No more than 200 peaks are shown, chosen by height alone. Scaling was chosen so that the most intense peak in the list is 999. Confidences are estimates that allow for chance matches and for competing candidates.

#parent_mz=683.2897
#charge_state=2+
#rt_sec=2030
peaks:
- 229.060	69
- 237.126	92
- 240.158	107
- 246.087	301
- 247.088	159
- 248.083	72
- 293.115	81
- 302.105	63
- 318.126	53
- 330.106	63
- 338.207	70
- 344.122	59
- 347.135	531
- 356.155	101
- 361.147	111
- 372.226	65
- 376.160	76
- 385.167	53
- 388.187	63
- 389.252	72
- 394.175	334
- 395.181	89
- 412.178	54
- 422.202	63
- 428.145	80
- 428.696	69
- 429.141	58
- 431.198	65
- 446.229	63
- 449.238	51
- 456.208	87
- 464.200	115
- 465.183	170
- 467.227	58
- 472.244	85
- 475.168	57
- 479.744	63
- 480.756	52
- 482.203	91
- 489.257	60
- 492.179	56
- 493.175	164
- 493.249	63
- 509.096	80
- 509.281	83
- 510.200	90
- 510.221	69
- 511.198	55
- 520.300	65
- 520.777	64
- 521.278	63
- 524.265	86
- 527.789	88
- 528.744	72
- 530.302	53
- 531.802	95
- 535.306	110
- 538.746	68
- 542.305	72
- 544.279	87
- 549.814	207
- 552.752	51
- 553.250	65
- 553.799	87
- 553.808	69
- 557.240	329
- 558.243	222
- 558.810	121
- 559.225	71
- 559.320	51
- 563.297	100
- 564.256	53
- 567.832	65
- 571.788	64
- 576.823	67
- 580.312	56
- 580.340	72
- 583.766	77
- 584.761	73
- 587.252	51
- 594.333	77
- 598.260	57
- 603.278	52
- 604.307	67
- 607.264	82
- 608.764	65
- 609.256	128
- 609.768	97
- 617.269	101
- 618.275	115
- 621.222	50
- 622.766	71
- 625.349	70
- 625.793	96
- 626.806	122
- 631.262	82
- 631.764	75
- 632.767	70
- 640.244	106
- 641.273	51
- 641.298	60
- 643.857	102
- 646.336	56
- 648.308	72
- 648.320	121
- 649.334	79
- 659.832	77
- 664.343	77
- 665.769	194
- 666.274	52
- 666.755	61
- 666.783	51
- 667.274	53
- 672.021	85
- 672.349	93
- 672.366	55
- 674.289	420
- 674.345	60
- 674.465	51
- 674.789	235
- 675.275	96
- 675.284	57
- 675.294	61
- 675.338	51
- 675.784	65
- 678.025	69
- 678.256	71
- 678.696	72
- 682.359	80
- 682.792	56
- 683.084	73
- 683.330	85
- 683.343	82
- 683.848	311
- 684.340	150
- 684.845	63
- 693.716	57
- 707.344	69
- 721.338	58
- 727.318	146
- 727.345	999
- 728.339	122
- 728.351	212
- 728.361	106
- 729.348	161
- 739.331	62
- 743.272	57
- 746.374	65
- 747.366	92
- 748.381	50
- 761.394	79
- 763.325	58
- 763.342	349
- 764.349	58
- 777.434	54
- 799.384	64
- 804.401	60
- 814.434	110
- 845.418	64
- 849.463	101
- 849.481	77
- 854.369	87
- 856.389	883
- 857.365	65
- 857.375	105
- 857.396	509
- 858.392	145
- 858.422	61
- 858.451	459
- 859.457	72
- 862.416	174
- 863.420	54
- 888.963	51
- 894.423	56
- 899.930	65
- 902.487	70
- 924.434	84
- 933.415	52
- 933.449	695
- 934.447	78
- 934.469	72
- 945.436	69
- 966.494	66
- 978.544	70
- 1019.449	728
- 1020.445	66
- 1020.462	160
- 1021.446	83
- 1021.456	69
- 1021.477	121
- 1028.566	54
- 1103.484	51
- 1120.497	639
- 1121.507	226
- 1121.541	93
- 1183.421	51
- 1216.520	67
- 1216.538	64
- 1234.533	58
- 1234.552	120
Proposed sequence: MNTYEGIYGSCK, 0.99
Elemental formula: C58H88N14O20S2
Mass error: -6.8 ppm
Matched intensity: 38%
Cleavages seen: 7 of 11
Protein: Crotonobetainyl-CoA reductase (NEF87_003131, A0ABY6HW85)
Protein positions: 83-94
Stretches of unproven order: G6-I7, G9-K12
Fragment annotation:
727.35  y(7)
856.39  y(8)
1019.45  y(9)
1120.50  y(10)
347.14  b(3)
857.40  y(8)+i
674.29  precursor-H2O^2
394.18  y(4)
557.24  y(5)
246.09  b(2)
674.79  precursor-H2O^2+i
1121.51  y(10)+i
558.24  y(5)+i
728.35  y(7)+i
493.18  b(4)-NH3
729.35  y(7)+2i
858.39  y(8)+2i
609.26  y(11)-NH3^2
1234.55  y(11)
482.20  a(4)
510.20  b(4)
395.18  y(4)+i
1021.45  y(9)+2i
293.12  int YE
376.16  y(4)-H2O
678.26  b(6)-H2O
229.06  b(2)-NH3
428.70  y(8)^2
510.22  y(9)^2
1021.46  y(9)+2i
1216.52  y(11)-H2O
1020.45  y(9)+i
608.76  y(11)-H2O^2
330.11  b(3)-NH3
675.29  precursor-H2O^2+2i
1103.48  y(10)-NH3
621.22  b(5)-H2O

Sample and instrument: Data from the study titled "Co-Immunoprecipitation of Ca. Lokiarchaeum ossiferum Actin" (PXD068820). The sample comes from Candidatus Lokiarchaeum ossiferum. Protease: trypsin. What were the spectra measured on? timsTOF HT.